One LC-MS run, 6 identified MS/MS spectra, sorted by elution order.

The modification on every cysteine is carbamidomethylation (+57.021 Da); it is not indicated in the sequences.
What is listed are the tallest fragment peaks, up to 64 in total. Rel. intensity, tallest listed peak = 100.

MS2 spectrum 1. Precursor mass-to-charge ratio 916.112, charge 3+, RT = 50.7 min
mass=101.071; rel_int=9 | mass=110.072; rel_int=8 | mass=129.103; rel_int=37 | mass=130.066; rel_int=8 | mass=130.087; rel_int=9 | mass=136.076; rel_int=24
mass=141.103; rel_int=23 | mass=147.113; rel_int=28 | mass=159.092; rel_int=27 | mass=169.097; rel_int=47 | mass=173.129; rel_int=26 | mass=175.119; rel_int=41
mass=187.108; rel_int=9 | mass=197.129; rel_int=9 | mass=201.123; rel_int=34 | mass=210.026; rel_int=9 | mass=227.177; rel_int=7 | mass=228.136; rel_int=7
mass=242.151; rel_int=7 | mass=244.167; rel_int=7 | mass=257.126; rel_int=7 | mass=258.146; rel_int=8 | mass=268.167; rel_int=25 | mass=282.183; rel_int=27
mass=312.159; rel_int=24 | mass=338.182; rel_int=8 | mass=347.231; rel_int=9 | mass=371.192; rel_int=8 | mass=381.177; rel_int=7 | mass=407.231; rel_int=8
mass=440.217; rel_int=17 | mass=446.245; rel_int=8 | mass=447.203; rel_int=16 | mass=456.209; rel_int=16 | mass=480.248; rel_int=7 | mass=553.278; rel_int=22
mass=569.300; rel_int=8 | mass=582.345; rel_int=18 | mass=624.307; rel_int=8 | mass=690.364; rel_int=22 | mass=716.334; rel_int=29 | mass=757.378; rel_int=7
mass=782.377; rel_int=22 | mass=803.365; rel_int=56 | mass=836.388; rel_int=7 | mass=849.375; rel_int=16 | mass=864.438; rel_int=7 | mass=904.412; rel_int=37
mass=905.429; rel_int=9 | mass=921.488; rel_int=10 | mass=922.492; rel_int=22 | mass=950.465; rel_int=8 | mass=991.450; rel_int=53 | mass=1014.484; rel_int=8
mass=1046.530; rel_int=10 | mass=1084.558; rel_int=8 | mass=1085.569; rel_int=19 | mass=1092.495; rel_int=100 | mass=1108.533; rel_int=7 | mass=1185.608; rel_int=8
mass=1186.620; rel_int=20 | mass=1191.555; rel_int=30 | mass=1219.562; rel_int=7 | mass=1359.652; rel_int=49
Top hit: ISVASEPVDQTTGTPAVTSTSYSQYR with an M+1 precursor
Posterior probability: 0.90
Fragment annotation:
  1092.495 y9+
  803.365 y6+
  991.450 y8+
  1359.652 y12+
  169.097 int PA
  175.119 y1+
  904.412 y7+
  201.123 b2+
  1191.555 y10+
  716.334 y5+
  282.183 b3-H2O+
  173.129 a2+
  268.167 int PAV
  136.076 imm. Y
  141.103 int PA-CO
  553.278 y4+
  440.217 int PVDQ
  101.071 imm. Q
  187.108 int SV
  197.129 int PV
  258.146 int SVA
  338.182 y2+

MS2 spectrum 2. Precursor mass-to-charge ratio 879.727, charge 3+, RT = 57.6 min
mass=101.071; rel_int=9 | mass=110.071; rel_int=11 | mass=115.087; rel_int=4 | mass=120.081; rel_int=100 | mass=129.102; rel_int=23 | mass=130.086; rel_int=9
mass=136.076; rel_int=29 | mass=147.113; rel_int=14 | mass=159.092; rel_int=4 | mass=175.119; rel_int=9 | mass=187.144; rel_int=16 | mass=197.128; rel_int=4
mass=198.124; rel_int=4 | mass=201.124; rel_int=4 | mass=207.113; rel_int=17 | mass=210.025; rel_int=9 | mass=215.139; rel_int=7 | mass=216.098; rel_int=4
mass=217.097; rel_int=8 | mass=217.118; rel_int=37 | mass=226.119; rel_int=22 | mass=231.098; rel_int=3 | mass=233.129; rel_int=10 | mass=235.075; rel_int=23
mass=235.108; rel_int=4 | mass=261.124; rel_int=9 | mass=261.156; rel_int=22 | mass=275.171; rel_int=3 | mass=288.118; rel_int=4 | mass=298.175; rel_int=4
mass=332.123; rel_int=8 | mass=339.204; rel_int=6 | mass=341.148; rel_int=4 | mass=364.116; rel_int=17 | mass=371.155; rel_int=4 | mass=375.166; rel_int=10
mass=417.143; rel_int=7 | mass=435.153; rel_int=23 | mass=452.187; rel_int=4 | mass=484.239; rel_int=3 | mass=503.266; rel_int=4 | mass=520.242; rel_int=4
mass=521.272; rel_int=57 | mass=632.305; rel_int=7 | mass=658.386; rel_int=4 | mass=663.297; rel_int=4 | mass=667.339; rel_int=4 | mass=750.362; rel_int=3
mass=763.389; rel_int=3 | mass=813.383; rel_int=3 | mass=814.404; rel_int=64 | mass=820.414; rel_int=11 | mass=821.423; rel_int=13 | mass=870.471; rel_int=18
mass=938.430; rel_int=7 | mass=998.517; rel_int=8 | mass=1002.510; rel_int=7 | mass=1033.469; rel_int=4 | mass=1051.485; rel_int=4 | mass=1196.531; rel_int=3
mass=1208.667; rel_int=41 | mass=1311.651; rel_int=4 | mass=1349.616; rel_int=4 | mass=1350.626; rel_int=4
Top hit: FSDPQWNHFQGPSCQGLEPYNK with an M+1 precursor
Posterior probability: 0.90
Fragment annotation:
  120.081 imm. F
  521.272 y4+
  136.076 imm. Y
  129.102 y1-H2O+
  261.156 y2+
  207.113 a2+
  147.113 y1+
  821.423 y7+ iso1
  820.414 y7+
  110.071 imm. H
  375.166 int PYN
  101.071 imm. Q
  130.086 y1-NH3+
  217.097 b2-H2O+
  332.123 b3-H2O+
  632.305 y5-H2O+
  938.430 y16++
  663.297 int PQWNH
  235.108 b2+
  1350.626 y12+ iso1
  1349.616 y12+
  341.148 int DPQ
  159.092 imm. W

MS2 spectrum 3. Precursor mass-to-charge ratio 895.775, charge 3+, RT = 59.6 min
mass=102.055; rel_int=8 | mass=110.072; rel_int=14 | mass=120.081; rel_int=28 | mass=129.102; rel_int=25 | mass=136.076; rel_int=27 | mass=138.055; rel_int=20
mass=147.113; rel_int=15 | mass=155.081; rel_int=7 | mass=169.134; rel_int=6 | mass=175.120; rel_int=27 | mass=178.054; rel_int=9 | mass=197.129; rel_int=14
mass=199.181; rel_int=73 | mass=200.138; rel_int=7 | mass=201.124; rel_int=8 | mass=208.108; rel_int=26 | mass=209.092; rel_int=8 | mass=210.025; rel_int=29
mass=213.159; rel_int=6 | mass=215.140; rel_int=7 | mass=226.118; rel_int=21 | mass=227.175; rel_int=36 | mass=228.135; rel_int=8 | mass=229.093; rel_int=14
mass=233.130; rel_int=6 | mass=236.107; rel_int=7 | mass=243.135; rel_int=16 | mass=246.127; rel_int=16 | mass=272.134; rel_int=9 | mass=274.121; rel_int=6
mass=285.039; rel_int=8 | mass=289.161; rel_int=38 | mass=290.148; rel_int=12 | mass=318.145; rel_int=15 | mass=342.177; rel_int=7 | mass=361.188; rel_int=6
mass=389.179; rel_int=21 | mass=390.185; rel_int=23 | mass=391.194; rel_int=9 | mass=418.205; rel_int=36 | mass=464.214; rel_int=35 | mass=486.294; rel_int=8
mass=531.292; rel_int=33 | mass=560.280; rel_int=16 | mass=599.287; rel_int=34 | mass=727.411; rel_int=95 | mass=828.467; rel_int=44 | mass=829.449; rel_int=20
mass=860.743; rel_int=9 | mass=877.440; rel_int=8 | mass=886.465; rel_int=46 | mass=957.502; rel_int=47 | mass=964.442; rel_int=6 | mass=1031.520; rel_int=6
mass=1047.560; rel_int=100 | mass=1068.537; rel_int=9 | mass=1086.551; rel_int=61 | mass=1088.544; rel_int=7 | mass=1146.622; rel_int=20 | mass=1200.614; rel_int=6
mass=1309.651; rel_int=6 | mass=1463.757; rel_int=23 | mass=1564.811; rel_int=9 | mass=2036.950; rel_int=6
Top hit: IIEDGDGAGAGTTVNNLEETPVIENR with an M+1 precursor
Posterior probability: 0.90
Fragment annotation:
  727.411 y6+
  199.181 a2+
  1086.551 y9+
  957.502 y8+
  828.467 y7+
  289.161 y2+
  418.205 y3+
  227.175 b2+
  531.292 y4+
  175.120 y1+
  1068.537 y9-H2O+
  272.134 y2-NH3+
  102.055 imm. E
  342.177 int NNL
  2036.950 b21-H2O+

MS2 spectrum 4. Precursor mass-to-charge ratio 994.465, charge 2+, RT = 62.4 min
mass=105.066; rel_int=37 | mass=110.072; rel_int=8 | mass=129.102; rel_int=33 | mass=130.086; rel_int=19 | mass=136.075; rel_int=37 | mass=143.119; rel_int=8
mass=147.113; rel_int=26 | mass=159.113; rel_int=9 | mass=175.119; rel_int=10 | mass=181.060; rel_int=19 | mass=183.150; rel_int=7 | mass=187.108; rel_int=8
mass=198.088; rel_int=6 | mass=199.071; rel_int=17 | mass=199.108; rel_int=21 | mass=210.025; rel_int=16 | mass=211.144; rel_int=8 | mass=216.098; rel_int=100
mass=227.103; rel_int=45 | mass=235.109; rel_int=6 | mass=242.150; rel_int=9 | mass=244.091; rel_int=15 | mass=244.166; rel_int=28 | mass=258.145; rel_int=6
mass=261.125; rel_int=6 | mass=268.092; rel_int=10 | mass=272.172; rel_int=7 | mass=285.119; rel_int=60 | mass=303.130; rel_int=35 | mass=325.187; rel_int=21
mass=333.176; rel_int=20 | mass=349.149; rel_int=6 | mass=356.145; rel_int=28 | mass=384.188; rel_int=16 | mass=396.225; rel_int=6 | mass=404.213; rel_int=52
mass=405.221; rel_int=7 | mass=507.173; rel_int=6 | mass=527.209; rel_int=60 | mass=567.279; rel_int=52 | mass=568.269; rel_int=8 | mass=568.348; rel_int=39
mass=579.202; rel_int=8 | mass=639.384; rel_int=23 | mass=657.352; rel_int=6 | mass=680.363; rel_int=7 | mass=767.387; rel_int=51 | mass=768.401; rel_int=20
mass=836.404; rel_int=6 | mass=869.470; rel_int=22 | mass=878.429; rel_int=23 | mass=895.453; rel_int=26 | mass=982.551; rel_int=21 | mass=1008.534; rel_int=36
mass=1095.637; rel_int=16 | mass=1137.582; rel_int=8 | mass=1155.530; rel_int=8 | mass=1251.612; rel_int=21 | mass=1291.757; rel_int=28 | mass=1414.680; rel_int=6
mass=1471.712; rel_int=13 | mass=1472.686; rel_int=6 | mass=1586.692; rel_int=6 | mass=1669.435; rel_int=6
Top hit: SQSVN(+0.98)GYNEIQSLYAGEK
Posterior probability: 0.99
Fragment annotation:
  216.098 b2+
  285.119 b3-H2O+
  404.213 y4+
  567.279 y5+
  767.387 y7+
  136.075 imm. Y
  1008.534 y9+
  303.130 b3+
  129.102 y1-H2O+
  895.453 y8+
  147.113 y1+
  878.429 y8-NH3+
  1251.612 y11+
  333.176 y3+
  130.086 y1-NH3+
  199.071 b2-NH3+
  384.188 b4-H2O+
  244.091 int NE
  1471.712 y13+
  159.113 int SV-CO
  242.150 int IQ
  187.108 int SV
  1137.582 y10+
  680.363 y6+
  198.088 b2-H2O+
  1414.680 y12+
  258.145 y2-H2O+
  235.109 int YA

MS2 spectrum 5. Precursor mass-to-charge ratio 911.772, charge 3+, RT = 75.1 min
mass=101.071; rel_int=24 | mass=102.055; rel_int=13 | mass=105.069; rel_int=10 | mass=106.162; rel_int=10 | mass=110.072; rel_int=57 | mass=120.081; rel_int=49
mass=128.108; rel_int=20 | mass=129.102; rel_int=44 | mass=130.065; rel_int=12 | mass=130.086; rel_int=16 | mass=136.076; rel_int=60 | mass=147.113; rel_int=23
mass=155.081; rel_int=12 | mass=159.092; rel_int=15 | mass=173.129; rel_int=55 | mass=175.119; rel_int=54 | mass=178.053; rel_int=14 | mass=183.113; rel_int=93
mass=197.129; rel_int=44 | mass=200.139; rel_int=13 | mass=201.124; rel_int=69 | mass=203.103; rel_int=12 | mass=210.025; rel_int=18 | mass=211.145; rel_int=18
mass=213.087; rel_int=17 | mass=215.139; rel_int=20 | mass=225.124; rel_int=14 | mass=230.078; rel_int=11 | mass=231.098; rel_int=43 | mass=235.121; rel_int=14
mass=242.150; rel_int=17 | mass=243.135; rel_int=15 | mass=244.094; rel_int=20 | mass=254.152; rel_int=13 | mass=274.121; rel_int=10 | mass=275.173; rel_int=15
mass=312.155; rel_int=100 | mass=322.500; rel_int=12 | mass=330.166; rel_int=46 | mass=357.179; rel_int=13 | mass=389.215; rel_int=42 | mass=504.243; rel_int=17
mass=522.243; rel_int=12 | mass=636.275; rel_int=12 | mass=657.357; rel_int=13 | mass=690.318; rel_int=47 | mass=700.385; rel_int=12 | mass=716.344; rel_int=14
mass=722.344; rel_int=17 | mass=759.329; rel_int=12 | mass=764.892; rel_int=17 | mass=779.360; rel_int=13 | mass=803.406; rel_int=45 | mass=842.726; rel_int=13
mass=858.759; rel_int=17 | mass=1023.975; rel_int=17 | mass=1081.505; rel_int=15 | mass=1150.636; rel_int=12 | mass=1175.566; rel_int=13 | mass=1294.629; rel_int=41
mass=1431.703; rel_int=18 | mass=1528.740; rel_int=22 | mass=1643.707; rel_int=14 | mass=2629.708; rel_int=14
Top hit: VTEIQDWSASSPHSAAYVLWDNGAK with an M+1 precursor
Posterior probability: 0.90
Fragment annotation:
  312.155 b3-H2O+
  183.113 b2-H2O+
  201.124 b2+
  136.076 imm. Y
  110.072 imm. H
  173.129 a2+
  690.318 y6+
  330.166 b3+
  803.406 y7+
  129.102 y1-H2O+
  231.098 int TE
  389.215 y4+
  1294.629 y12+
  101.071 imm. Q
  147.113 y1+
  1528.740 y14+
  244.094 int QD
  215.139 int EI-CO
  1431.703 y13+
  1023.975 y19++
  764.892 y14++
  213.087 int TE-H2O
  504.243 y5+
  242.150 int IQ
  130.086 y1-NH3+
  275.173 y3+
  159.092 imm. W
  243.135 int EI
  1081.505 y20++
  235.121 int PH
  716.344 y13++
  225.124 int EI-H2O
  102.055 imm. E
  357.179 int IQD
  200.139 y2-H2O+
  203.103 int TE-CO
  230.078 int DN
  274.121 int WS

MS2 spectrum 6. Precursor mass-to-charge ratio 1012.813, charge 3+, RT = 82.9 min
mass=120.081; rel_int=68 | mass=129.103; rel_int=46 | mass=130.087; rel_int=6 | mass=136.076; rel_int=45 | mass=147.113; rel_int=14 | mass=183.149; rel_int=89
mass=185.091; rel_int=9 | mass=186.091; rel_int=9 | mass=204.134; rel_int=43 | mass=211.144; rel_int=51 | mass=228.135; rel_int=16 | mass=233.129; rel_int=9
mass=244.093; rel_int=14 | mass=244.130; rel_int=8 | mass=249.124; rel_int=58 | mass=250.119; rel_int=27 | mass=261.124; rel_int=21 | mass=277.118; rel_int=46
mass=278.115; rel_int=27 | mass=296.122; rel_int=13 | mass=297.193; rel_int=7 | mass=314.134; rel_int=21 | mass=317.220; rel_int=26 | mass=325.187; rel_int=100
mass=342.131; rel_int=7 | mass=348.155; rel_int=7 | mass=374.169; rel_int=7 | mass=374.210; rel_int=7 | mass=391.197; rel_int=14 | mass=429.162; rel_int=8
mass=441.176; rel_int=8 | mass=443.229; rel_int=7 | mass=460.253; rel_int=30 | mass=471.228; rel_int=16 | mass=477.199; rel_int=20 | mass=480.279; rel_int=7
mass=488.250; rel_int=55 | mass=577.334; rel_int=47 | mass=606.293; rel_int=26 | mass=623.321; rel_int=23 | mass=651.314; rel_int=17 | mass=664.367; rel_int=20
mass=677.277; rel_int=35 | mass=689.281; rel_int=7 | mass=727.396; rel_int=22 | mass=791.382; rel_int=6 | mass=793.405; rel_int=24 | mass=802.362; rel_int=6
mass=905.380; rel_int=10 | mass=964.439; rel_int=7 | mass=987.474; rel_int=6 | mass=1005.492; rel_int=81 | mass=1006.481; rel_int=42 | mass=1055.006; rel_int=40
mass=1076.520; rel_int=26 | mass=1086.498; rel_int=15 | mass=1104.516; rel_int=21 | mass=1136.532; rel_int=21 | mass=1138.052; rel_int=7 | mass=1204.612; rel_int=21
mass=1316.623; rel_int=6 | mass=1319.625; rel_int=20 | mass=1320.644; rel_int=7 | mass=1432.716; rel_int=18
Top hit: FEPLNYYPSEYAEIDKAPDESPYIGK with an M+1 precursor
Posterior probability: 0.90
Fragment annotation:
  325.187 int PLN
  183.149 int PL-CO
  1005.492 y9+
  120.081 imm. F
  249.124 a2+
  488.250 int PLNY
  211.144 int PL
  577.334 y5+
  129.103 y1-H2O+
  277.118 b2+
  136.076 imm. Y
  204.134 y2+
  1006.481 y18++
  1055.006 y19++
  677.277 int PSEYAE
  278.115 int NY
  250.119 int NY-CO
  1076.520 y10+
  317.220 y3+
  793.405 y7+
  1136.532 y20++
  1204.612 y11+
  261.124 int YP
  314.134 int PSE
  664.367 y6+
  1319.625 y12+
  477.199 int YPSE
  1432.716 y13+
  651.314 y12-H2O++
  228.135 int LN
  391.197 int LNY
  147.113 y1+
  296.122 int PSE-H2O
  185.091 int PS
  233.129 int YP-CO
  441.176 int NYY
  429.162 int PDES
  244.130 int DK
  374.169 b3+
  480.279 y4+
  374.210 int PYI
  342.131 int PDE
  297.193 int KAP
  689.281 int PDESPY
  348.155 int YPS
  130.087 y1-NH3+
  987.474 y9-H2O+

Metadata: This one is from Homo sapiens. The study identifies the protein content of purified human centrosomes. Two independently prepared centrosome fractions were analysed by nanoLC-MS/MS and their protein contents compared. Sample details: material: purified centrosomes; extract: centrosome fraction; method: nanoLC-MS/MS, Q Exactive. The enzyme used for digestion was trypsin. Tandem mass spectra were obtained by HCD.